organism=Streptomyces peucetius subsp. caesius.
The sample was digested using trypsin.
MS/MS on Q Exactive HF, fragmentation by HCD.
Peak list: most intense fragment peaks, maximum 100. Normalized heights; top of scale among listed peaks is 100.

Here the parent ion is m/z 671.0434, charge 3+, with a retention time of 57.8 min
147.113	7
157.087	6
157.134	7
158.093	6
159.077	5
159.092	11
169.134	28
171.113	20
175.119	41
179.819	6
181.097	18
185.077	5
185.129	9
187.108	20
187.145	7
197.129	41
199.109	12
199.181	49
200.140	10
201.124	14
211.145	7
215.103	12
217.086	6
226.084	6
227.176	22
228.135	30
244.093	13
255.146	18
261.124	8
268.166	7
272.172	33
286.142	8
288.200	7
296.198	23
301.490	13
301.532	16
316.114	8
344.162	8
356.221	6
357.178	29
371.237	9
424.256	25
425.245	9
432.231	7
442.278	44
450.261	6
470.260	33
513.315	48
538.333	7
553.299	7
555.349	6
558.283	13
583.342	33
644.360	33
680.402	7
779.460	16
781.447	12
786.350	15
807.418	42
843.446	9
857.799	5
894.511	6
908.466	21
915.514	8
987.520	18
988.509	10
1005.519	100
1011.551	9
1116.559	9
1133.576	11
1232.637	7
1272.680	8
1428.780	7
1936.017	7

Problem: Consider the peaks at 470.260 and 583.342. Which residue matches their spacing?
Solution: The match is leucine or isoleucine (L/I): gap 113.082, residue mass 113.084.

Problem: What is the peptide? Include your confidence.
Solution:
1) IIENLPVVQPTYMAAVPR, secure, 99%

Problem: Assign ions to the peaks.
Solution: {"y9": 1005.519, "a2": 199.181, "y5": 513.315, "y4": 442.278, "y7": 807.418, "int. PV": 197.129, "y1": 175.119, "b4": 470.260, "y6": 644.360, "y2": 272.172, "b5": 583.342, "int. NL": 228.135, "int. IEN": 357.178, "int. PV-CO": 169.134, "int. NLPV": 424.256, "int. PVV": 296.198, "b2": 227.176, "y8": 908.466, "int. AV": 171.113, "y9-H2O": 987.520, "y2-NH3": 255.146, "int. PT-H2O": 181.097, "b7": 779.460, "y10-H2O^2": 558.283, "int. EN": 244.093, "int. PT": 199.109, "y10": 1133.576, "y9-NH3": 988.509, "int. NL-CO": 200.140, "y4-NH3": 425.245, "y10-NH3": 1116.559, "y3": 371.237, "int. AVP": 268.166, "int. LP": 211.145, "y11": 1232.637, "y13": 1428.780, "b6": 680.402, "int. EN-H2O": 226.084, "b3": 356.221, "a5": 555.349, "y1-NH3": 158.093}

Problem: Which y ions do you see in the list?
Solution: y1, y2, y3, y4, y5, y6, y7, y8, y9, y10, y11 and y13.

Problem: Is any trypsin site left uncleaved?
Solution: Missed sites: 0.